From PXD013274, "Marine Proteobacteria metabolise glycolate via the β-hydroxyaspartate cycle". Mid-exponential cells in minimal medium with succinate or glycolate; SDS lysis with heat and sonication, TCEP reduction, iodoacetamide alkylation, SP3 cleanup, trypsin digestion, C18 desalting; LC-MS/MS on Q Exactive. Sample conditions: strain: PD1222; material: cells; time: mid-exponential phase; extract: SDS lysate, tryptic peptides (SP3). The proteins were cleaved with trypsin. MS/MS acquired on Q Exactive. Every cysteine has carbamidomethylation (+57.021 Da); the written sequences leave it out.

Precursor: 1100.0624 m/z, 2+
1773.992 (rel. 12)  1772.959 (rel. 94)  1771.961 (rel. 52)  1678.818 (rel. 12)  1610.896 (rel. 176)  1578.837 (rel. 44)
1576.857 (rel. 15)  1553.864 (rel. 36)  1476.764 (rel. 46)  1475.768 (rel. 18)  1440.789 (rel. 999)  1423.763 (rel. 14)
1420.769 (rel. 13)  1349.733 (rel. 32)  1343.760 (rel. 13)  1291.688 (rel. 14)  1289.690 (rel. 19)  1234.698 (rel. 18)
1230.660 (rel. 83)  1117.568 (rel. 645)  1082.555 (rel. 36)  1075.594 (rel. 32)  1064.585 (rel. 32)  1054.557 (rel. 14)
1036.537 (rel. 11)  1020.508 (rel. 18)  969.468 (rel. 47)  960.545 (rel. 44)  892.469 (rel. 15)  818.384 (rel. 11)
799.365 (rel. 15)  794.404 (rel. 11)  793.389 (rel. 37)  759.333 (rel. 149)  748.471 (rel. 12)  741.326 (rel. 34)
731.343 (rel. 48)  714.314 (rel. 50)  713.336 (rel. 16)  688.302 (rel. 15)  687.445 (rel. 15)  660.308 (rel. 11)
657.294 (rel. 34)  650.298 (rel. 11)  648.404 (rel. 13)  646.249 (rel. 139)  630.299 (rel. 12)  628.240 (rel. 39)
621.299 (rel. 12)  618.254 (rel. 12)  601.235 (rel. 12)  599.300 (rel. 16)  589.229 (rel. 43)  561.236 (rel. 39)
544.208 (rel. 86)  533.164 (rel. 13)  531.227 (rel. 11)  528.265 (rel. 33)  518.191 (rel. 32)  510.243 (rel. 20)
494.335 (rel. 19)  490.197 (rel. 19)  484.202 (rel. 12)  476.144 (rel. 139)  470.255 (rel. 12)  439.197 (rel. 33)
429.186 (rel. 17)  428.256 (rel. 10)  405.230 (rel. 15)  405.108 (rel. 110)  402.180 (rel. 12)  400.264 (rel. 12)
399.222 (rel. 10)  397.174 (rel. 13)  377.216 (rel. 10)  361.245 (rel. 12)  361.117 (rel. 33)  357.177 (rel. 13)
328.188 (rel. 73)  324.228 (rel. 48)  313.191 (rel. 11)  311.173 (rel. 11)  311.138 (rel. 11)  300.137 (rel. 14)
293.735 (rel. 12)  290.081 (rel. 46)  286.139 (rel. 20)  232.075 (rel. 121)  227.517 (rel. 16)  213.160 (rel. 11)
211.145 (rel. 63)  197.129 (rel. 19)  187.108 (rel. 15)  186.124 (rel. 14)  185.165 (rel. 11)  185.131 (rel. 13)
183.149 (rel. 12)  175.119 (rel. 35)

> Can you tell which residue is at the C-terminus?
Arginine, R.

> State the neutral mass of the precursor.
2198.110 Da. Working: subtract the proton mass 1.00728 from the m/z, then multiply by 2.

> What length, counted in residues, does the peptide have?
21 residues in total.

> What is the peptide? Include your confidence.
- ACEDIGLPLLPGAVTASEVMR 99%

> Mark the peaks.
{"175.119": "y1", "183.149": "int LP-CO", "211.145": "int LP", "232.075": "b2", "286.139": "int DIG", "290.081": "int CE", "324.228": "int LPL", "361.117": "b3", "399.222": "int DIGL", "405.108": "int CED", "405.230": "y3", "476.144": "b4", "518.191": "int CEDI", "561.236": "a5", "589.229": "b5", "618.254": "a6", "621.299": "y5", "628.240": "b6-H2O", "646.249": "b6", "731.343": "a7", "741.326": "b7-H2O", "759.333": "b7", "793.389": "y7", "892.469": "y8", "969.468": "b9", "1020.508": "y10", "1054.557": "a10", "1082.555": "b10", "1117.568": "y11", "1230.660": "y12", "1423.763": "y14-NH3", "1440.789": "y14", "1553.864": "y15", "1578.837": "b16", "1610.896": "y16"}